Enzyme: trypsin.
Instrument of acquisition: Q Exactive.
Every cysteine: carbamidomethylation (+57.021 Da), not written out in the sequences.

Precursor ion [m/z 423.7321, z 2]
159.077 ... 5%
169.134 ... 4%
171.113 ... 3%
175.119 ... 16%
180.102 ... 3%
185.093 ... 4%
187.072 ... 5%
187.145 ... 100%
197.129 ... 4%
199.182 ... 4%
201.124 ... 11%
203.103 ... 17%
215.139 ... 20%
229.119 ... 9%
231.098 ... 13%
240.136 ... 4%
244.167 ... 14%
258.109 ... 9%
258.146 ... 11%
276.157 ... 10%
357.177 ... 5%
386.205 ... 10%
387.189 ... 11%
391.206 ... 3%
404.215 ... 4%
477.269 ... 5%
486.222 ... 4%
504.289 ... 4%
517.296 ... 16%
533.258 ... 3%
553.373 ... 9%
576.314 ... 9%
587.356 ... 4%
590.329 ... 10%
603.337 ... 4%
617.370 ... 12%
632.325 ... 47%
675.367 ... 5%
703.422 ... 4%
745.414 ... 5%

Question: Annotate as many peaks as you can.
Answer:
- 276.157: y2 +EK
- 404.215: y3 +Q
- 517.296: y4 +L
- 632.325: y5 +D
- 745.414: y6 +L
- 215.139: b2 +TL
- 258.146: y2-H2O
- 386.205: y3-H2O
- 387.189: y3-NH3
- 197.129: b2-H2O
- 187.145: a2
- 201.124: int. LD-CO
- 229.119: int. LD
- 258.109: int. QE
- 357.177: int. DLQ
- 486.222: int. DLQE

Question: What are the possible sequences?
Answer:
1. TLDLQEK, 98%

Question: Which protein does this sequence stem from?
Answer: Uncharacterized protein (THAPSDRAFT_bd208, B8LDY3, Thalassiosira pseudonana), residues 171 to 177.

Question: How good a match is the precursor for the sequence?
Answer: Error +0.2 ppm vs. calculated m/z 423.7320.

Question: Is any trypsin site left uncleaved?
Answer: No missed cleavages.